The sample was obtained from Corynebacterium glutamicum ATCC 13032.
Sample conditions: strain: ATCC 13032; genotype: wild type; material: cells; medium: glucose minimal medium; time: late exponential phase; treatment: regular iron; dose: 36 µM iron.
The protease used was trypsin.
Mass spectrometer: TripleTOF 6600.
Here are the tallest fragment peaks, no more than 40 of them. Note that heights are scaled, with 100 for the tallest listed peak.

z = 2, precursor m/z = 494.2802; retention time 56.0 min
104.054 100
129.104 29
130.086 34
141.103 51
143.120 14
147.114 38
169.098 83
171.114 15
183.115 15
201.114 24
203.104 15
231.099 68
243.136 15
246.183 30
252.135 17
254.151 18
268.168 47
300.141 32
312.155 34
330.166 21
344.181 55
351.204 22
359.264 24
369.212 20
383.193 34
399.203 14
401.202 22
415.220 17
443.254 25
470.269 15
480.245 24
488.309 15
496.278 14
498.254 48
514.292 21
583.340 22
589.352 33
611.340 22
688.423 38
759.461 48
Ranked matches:
1. MPAVTELVK - 99%
PTMs: none
Monoisotopic mass: 986.5471 Da
Mass error: -1.2 ppm
From protein: Chaperone protein DnaK (dnaK, Q8NLY6)
Location: 319-327
Organism: Corynebacterium glutamicum
Observed mass: 986.546 Da
Ion assignments: 104.054: Imm-M, 129.104: y1-H2O, 130.086: y1-NH3, 147.114: y1, 246.183: y2, 268.168: int(PAV), 300.141: b3, 312.155: int(VTE-H2O), 330.166: int(VTE), 344.181: int(TEL), 359.264: y3, 369.212: int(PAVT), 399.203: b4, 401.202: int(AVTE), 488.309: y4, 498.254: int(PAVTE), 589.352: y5, 611.340: int(PAVTEL), 688.423: y6, 759.461: y7